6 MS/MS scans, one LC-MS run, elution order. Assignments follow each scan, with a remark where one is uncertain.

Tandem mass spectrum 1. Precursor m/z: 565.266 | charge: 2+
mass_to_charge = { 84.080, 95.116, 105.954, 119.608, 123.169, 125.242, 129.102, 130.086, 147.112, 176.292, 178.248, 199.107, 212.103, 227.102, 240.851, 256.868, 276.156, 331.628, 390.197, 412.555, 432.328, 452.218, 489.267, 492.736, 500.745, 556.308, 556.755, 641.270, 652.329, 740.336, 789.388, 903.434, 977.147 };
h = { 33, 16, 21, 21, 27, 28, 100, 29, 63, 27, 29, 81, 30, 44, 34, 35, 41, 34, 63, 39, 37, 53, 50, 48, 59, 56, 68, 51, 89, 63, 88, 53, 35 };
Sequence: unassigned

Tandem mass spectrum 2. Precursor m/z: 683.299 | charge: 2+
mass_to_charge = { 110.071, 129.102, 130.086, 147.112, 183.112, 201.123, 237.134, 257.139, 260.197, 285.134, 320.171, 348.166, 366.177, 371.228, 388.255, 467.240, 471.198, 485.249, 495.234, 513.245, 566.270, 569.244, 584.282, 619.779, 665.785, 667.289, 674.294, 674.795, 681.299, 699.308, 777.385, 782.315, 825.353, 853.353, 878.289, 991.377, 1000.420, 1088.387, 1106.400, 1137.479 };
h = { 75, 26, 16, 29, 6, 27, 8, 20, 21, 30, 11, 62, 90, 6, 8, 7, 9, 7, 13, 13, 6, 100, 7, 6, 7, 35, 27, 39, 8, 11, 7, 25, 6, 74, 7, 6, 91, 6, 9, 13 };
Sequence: EVHFADGC[Cysteinyl]QLK 90%
Cleavages seen: 8 of 10
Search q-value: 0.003
Ion assignments:
  110.071 Imm-H
  129.102 y1-H2O
  130.086 y1-NH3
  147.112 y1
  201.123 a2
  237.134 internal-VH
  257.139 internal-HF-CO
  260.197 y2
  285.134 internal-HF
  348.166 b3-H2O
  366.177 b3
  371.228 y3-NH3
  388.255 y3
  471.198 internal-HFAD
  485.249 a4
  495.234 b4-H2O
  513.245 b4
  566.270 b5-H2O
  569.244 y9²⁺
  584.282 b5
  667.289 y5
  674.294 prec-H2O²⁺
  674.795 prec-H2O²⁺ M+1
  681.299 b6-H2O
  699.308 b6
  782.315 y6
  853.353 y7
  1000.420 y8
  1088.387 b9-H2O
  1106.400 b9
  1137.479 y9

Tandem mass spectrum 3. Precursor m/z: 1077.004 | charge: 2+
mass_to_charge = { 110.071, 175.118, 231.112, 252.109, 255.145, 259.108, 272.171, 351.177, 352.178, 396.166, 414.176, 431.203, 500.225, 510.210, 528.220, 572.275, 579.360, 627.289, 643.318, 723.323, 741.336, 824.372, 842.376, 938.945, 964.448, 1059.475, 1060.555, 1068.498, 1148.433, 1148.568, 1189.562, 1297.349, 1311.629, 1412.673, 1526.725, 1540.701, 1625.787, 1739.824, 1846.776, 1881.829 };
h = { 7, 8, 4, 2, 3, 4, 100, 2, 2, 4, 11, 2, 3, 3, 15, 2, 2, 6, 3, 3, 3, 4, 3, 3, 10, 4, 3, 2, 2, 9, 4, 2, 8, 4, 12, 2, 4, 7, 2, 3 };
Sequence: [Acetyl]-SFHNVNTYAIGTYAANDPR 85%; or another sequence or form 15%
Cleavages seen: 12 of 18
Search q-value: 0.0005
Ion assignments:
  110.071 Imm-H
  175.118 y1
  252.109 internal-HN
  255.145 y2-NH3
  259.108 b2-H2O
  272.171 y2
  351.177 internal-HNV
  396.166 b3-H2O
  414.176 b3
  500.225 a4
  510.210 b4-H2O
  528.220 b4
  572.275 y5
  627.289 b5
  643.318 y6
  723.323 b6-H2O
  741.336 b6
  824.372 b7-H2O
  842.376 b7
  938.945 y17²⁺
  964.448 y9
  1068.498 prec-NH3²⁺
  1148.568 y11
  1189.562 b10
  1311.629 y12
  1412.673 y13
  1526.725 y14
  1625.787 y15
  1739.824 y16
  1881.829 b17

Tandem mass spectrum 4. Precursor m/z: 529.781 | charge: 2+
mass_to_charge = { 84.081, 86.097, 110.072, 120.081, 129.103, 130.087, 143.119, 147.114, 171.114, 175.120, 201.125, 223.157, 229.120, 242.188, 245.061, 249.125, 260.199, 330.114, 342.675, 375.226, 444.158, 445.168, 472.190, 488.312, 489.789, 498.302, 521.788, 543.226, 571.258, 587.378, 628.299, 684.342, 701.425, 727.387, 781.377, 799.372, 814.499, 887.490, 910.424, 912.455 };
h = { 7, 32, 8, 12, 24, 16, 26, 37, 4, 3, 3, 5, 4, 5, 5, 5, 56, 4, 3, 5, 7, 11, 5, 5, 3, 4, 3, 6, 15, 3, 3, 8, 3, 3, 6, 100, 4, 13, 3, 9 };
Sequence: M[Oxidation]D[Dehydrated]INVLDIK 90%
Cleavages seen: 7 of 8
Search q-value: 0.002
Ion assignments:
  84.081 Imm-K-NH3
  86.097 Imm-L/I
  129.103 y1-H2O
  130.087 y1-NH3
  147.114 y1
  201.125 internal-LD-CO
  229.120 internal-LD
  242.188 y2-H2O
  245.061 b2
  260.199 y2
  375.226 y3
  472.190 b4
  488.312 y4
  571.258 b5
  587.378 y5
  684.342 b6
  701.425 y6
  799.372 b7
  912.455 b8

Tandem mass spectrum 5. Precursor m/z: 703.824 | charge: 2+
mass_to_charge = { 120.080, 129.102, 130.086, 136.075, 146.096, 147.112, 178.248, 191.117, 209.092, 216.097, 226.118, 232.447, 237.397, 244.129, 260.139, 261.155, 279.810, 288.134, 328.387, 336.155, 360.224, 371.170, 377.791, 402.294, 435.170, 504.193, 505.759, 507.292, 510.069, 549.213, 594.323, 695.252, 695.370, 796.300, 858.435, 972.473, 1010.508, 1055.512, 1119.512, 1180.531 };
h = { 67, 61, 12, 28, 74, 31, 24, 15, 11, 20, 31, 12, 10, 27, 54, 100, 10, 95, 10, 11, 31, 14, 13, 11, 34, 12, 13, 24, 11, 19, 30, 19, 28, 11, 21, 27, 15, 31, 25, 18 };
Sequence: [Delta:H(2)C(2)]-FNM[Oxidation]NYTSFVNK 85%; or another sequence or form 15%
Cleavages seen: 9 of 10
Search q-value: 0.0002
Ion assignments:
  120.080 Imm-F
  129.102 y1-H2O
  130.086 y1-NH3
  136.075 Imm-Y
  146.096 a1
  147.112 y1
  244.129 y2-NH3
  260.139 a2
  261.155 y2
  288.134 b2
  336.155 internal-TSF
  360.224 y3
  371.170 b3-CH4SO
  435.170 b3
  507.292 y4
  549.213 b4
  594.323 y5
  695.252 b5-NH3
  695.370 y6
  796.300 b6-NH3
  858.435 y7
  972.473 y8
  1055.512 y9-CH4SO
  1119.512 y9

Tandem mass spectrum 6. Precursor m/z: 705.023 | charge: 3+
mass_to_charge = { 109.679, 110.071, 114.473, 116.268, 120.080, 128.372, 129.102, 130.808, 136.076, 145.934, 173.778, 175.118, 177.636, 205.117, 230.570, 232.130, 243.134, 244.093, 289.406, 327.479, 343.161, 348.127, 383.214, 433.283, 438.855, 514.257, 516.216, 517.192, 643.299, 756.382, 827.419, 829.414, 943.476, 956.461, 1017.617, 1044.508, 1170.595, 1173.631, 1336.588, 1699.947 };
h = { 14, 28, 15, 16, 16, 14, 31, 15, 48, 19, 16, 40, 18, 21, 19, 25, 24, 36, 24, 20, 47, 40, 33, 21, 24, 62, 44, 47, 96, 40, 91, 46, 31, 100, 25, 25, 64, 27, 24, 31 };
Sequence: VN[Deamidated]QIGSLTETLEAIEMAHR 90%; or VNQ[Deamidated]IGSLTETLEAIEMAHR 10%
The fragments leave the site open.
Cleavages seen: 10 of 18
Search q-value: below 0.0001
Ion assignments (best match):
  110.071 Imm-H
  175.118 y1
  243.134 internal-LE
  244.093 internal-N[Deamidated]Q
  343.161 b3
  383.214 y3
  514.257 y4
  643.299 y5
  756.382 y6
  827.419 y7
  829.414 y15²⁺
  943.476 b9
  956.461 y8
  1170.595 y10

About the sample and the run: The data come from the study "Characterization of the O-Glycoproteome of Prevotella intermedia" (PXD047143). Sample species: Prevotella intermedia ATCC 25611 = DSM 20706. Cleavage enzyme: trypsin. MS/MS acquired on Orbitrap Fusion Lumos.